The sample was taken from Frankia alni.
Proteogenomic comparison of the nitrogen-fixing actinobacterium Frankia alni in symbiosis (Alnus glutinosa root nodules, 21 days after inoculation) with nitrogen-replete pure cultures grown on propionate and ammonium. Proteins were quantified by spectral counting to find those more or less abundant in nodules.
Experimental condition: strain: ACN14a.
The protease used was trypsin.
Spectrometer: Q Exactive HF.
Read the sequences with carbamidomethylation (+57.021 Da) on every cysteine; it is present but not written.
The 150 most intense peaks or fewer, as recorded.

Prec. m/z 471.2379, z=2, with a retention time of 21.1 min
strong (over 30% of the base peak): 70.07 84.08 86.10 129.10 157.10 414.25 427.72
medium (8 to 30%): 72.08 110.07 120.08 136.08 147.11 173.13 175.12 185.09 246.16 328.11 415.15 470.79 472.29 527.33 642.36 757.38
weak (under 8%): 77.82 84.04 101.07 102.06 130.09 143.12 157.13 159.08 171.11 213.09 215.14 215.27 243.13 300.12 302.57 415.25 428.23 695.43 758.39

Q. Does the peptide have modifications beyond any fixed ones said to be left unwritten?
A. Modifications to report: none.

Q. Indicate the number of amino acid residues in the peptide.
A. Residues: 9.

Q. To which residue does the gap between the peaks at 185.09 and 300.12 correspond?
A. Spacing 115.03 -> aspartate (D), residue mass 115.03.

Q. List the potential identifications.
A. SPDDLPAAR 99%

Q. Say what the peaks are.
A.
imm. P 70.07
imm. L/I 86.10
a2 157.10
y1 175.12
b2 185.09
int. PD 213.09
y2 246.16
b3 300.12
int. PDD 328.11
y4 414.25
b4 415.15
y4 M+1 415.25
y8 2+ 427.72
y8 2+ M+1 428.23
y5 527.33
y6 642.36
y7 757.38
y7 M+1 758.39

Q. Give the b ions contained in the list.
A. b2, b3 and b4.

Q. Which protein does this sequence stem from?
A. [acyl-carrier-protein] S-malonyltransferase (FRAAL5668, Q0RE14), residues 294 to 302.

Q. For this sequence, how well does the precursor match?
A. The calculated m/z equals 471.2380; accordingly, the error equals -0.2 ppm.